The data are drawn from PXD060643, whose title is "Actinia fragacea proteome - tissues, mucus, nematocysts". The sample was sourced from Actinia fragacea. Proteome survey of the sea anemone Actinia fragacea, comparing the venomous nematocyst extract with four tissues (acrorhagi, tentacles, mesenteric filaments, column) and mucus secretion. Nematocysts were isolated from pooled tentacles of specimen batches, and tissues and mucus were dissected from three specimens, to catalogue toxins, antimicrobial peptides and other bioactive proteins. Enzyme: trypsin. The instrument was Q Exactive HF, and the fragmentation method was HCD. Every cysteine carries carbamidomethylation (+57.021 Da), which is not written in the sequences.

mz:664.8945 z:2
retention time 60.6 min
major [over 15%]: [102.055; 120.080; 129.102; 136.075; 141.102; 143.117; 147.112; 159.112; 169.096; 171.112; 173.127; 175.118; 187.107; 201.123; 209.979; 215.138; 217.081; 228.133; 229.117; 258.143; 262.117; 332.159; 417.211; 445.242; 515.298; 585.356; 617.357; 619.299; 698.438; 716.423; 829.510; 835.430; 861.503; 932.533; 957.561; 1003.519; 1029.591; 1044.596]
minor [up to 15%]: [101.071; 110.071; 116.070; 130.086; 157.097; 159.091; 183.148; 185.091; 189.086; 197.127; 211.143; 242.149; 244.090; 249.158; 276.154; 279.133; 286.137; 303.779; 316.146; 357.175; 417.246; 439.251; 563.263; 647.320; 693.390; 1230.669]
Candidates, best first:
1. SVIPAYIPIVEK, probability 99%
Elemental formula: C64H105N13O17
Mass error: -0.5 ppm
Share of listed intensity explained: 46%
Cleavages seen: 8 of 11
Protein: coproporphyrinogen oxidase (LOC116291989, A0A6P8HGW6)
Protein positions: 277-288
Precursor neutral mass: 1327.774 Da
Order not shown by the fragments: S1-V2, P8-V10
Fragment ions:
- y5+, 585.356
- b2+, 187.107
- y9+, 1029.591
- imm. Y, 136.075
- y9++, 515.298
- y7+, 861.503
- int. PAY, 332.159
- b2-H2O+, 169.096
- a2+, 159.112
- y1-H2O+, 129.102
- y8+, 932.533
- int. IPAY, 445.242
- y1+, 147.112
- imm. E, 102.055
- y6+, 698.438
- y2-H2O+, 258.143
- y2+, 276.154
- y1-NH3+, 130.086
- int. PIVE, 439.251